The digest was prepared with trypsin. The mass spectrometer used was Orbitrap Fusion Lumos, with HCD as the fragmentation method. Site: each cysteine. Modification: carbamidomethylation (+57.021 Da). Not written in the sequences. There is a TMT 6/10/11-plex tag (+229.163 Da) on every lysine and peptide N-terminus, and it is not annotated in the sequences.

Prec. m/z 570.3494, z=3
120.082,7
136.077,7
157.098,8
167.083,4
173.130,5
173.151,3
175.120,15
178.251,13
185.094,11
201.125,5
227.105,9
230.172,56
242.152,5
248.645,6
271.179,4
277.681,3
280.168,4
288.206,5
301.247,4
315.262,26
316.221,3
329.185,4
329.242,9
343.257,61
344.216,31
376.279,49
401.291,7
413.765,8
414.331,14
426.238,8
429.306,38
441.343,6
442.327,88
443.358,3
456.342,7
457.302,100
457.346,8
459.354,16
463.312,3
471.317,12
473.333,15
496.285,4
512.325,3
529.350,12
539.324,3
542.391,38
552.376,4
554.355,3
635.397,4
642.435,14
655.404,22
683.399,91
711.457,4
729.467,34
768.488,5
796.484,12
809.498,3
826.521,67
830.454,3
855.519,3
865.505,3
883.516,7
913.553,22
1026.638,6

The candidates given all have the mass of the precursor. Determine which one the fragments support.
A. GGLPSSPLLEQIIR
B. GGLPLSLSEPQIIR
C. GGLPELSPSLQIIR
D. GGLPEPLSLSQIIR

GGLPELSPSLQIIR, choice C. Per candidate, the matched b and y ions number 8 for A, 8 for B, 16 for C and 10 for D.

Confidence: firm
Fragment matches: 175.120 -> y1; 288.206 -> y2; 401.291 -> y3; 529.350 -> y4; 642.435 -> y5; 729.467 -> y6; 826.521 -> y7; 413.765 -> y7^2+; 913.553 -> y8; 1026.638 -> y9; 344.216 -> b2; 457.302 -> b3; 554.355 -> b4; 683.399 -> b5; 796.484 -> b6; 883.516 -> b7; 271.179 -> y2-NH3; 512.325 -> y4-NH3; 711.457 -> y6-H2O; 809.498 -> y7-NH3; 865.505 -> b7-H2O; 316.221 -> a2; 429.306 -> a3; 655.404 -> a5; 768.488 -> a6; 855.519 -> a7; 157.098 -> int(SP-CO); 167.083 -> int(SP-H2O); 173.130 -> int(LS-CO); 185.094 -> int(SP); 201.125 -> int(LS); 227.105 -> int(PE); 242.152 -> int(LQ); 329.185 -> int(SLQ); 426.238 -> int(PSLQ); 539.324 -> int(PSLQI); 230.172 -> tag ion